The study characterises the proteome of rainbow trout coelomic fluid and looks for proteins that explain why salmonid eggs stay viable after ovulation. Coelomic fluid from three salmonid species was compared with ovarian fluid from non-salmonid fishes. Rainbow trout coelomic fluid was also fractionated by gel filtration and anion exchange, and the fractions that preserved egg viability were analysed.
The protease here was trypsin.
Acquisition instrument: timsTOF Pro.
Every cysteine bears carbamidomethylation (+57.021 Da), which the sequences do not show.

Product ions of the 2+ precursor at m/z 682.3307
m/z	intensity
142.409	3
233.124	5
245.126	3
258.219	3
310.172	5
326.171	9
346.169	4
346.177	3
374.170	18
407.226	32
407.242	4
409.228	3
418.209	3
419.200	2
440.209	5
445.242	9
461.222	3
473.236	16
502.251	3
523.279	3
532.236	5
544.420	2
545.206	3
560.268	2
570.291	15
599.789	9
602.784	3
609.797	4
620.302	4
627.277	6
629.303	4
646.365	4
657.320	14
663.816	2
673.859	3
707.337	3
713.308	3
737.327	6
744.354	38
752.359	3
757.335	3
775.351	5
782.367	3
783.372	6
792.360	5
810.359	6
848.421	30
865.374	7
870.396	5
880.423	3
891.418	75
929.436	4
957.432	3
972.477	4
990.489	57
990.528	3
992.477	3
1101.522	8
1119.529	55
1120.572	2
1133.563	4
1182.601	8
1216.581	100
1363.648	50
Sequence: FPEVFSSYPYK
Match confidence: very strong, 99%
Molecular formula: C68H90N12O18; Bonds covered: 9 of 10; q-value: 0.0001; Source protein: Ciliary neurotrophic factor receptor subunit alpha (cntfr, A0A8D0AGX3); Position in protein: 167-177
Peaks accounted for: 1216.581 is y10; 891.418 is y7; 990.489 is y8; 1119.529 is y9; 1363.648 is precursor; 744.354 is y6; 407.226 is y3; 374.170 is b3; 473.236 is b4; 570.291 is y4; 657.320 is y5; 326.171 is internal PEV; 599.789 is y10-H2O 2+; 445.242 is a4; 1101.522 is y9-H2O; 310.172 is y2; 620.302 is b5; 972.477 is y8-H2O; 929.436 is a8; 245.126 is b2; 957.432 is b8; 707.337 is b6; 346.177 is a3; 560.268 is y9 2+